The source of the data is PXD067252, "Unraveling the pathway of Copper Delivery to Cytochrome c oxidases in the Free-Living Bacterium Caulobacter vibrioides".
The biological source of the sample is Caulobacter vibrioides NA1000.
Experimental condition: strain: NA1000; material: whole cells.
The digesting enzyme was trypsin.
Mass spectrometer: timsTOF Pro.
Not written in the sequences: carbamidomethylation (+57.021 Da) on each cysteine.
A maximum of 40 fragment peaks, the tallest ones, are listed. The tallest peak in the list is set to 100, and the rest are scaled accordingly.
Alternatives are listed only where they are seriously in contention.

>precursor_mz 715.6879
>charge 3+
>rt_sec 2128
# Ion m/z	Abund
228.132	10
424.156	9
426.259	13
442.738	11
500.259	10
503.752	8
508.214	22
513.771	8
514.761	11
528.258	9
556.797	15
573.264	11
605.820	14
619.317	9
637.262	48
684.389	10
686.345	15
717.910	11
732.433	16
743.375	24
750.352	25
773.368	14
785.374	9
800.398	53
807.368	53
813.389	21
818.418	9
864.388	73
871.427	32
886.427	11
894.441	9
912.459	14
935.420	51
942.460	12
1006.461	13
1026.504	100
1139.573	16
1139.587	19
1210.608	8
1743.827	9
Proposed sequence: YLGGHGDLVGGIAAGGIEDM[Oxidation]AR, near certain, 99%
Modified residues: oxidation on M20 | Calculated mass: 2144.0321 Da | Precursor error: +4.6 ppm | Intensity explained: 72% | Bond coverage: 11 of 21 | Taxon: Caulobacter vibrioides | Observed mass: 2144.042 Da | Residues whose order the peaks leave open: Y1-H5, G6-L8, D19-R22
Peak assignments:
- a5, 500.259
- y4, 508.214
- b5, 528.258
- y5-CH4SO, 573.264
- b13²⁺, 605.820
- y5, 637.262
- y6-CH4SO, 686.345
- y6, 750.352
- y17-H2O²⁺, 800.398
- y7, 807.368
- b8, 813.389
- y8, 864.388
- y9-CH4SO, 871.427
- b9-H2O, 894.441
- b9, 912.459
- y9, 935.420
- y10-CH4SO, 942.460
- y10, 1006.461
- b11, 1026.504
- b12, 1139.587